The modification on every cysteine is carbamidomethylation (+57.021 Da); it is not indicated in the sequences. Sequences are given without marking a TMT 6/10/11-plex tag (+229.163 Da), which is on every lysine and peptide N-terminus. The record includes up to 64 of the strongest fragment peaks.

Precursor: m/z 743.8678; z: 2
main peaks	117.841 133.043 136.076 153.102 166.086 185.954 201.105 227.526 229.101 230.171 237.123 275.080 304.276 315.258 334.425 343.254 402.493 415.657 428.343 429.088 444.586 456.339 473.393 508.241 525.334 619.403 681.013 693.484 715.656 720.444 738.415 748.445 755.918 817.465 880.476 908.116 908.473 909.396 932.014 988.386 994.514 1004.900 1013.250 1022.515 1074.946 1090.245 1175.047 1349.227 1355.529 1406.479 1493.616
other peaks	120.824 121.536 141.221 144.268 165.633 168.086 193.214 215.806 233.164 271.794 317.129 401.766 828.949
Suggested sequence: LLYECNPMAF (prob. 99%)
PTMs: only the fixed ones | Formula: C65[13C]4H104N13[15N]O18S2 | Calculated monoisotopic mass: 1485.7199 Da | Matched intensity: 52% | Bond coverage: 8 of 9 | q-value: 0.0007 | Neutral mass: 1485.721 Da | Termini: one end was not made by the enzyme | Order taken from the database: P7-M8
Marked peaks: y(1) (166.09), y(2) (237.12), b(1) (343.25), b(2) (456.34), b(3) (619.40), b(4) (748.45), b(5) (908.47), b(6) (1022.52), a(1) (315.26), a(2) (428.34), a(4) (720.44), a(5) (880.48), int(PM-CO) (201.11), int(PM) (229.10), int(CN) (275.08), Imm-C(cam) (133.04), Imm-Y (136.08), cleaved tag (230.17)

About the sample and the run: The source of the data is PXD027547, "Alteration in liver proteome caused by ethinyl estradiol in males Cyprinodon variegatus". The biological material was derived from Cyprinodon variegatus. Conditions of this sample: run type: fraction series; material: liver; sex: male; TMT mix: 5 ethinyl estradiol 100 ng/L pools and 5 solvent control (DMSO) pools; time: 7 days exposure. Protease used: trypsin. The peptides were measured on LTQ Orbitrap Elite.